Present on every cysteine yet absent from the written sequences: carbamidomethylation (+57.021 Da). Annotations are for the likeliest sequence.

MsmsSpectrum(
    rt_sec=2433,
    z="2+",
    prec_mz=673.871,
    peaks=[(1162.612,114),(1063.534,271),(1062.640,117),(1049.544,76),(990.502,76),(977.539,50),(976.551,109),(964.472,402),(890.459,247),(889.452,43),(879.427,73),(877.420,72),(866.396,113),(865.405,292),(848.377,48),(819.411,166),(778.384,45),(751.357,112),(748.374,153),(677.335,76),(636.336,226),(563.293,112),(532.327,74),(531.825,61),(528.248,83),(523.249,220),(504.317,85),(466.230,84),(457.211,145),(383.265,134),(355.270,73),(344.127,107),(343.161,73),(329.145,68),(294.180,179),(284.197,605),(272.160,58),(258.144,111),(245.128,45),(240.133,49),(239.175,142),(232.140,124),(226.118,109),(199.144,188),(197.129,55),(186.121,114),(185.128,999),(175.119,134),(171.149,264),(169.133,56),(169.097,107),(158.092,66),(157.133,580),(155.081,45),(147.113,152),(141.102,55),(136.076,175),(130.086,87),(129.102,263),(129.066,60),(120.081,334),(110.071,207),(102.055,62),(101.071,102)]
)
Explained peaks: 120.081: F immonium, 129.102: y(1)-H2O, 130.086: y(1)-NH3, 147.113: y(1), 157.133: a(2), 171.149: internal VV-CO, 185.128: b(2), 199.144: internal VV, 284.197: b(3), 294.180: y(2), 329.145: internal VND, 343.161: internal NDL, 355.270: a(4), 383.265: b(4), 466.230: y(4), 523.249: y(5), 636.336: y(6), 751.357: y(7), 848.377: y(8)-NH3, 865.405: y(8), 964.472: y(9), 1063.534: y(10), 1162.612: y(11)
Proposed peptides: {"ALVVVNDLGGDFK": "99%"}
Modifications: none
From protein: Peroxisomal multifunctional enzyme type 2 (HSD17B4, P51659)
Position in protein: 34-46
Organism: Homo sapiens
Measured neutral mass: 1345.727 Da

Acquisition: Material from Homo sapiens was analysed. Sample conditions: run type: fraction series; strain: MHCC97H; material: cells; health: hepatocellular carcinoma; method: Q Exactive, data-dependent LC-MS/MS. Tandem mass spectra were obtained by HCD.